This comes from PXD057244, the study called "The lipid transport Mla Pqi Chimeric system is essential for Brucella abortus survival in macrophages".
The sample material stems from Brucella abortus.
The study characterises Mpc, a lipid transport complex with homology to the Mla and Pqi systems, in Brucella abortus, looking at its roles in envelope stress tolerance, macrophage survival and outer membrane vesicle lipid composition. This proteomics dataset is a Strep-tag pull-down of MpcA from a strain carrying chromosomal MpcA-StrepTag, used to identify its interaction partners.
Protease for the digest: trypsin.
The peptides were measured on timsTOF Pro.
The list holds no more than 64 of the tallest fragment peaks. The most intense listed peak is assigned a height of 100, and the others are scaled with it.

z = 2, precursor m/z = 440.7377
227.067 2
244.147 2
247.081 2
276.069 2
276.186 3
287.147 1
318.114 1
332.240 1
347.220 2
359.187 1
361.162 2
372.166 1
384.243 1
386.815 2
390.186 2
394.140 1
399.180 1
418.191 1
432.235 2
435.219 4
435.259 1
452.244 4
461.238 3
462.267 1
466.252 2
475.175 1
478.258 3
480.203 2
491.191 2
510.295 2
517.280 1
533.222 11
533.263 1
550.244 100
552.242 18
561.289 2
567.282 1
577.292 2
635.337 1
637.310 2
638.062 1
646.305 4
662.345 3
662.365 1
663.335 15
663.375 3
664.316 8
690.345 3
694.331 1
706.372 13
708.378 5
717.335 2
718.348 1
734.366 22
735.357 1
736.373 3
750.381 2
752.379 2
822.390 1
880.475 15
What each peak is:
435.219: b3
550.244: b4
663.335: b5
734.366: b6
287.147: b2-NH3
418.191: b3-NH3
533.222: b4-NH3
646.305: b5-NH3
717.335: b6-NH3
276.186: a2
635.337: a5
706.372: a6
880.475: precursor
Shortlist:
1) RFMDLAK | 0.95
Modifications: none; Chemical formula: C39H65N11O10S; Monoisotopic mass: 879.4637 Da; Share of listed intensity explained: 64%; Cleavages seen: 4 of 6; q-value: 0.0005; Source protein: Uncharacterized protein (BruAb1_0339, Q57F45); Residues: 127-133; Neutral mass: 879.461 Da; Order not fixed by the main ion series: R1-M3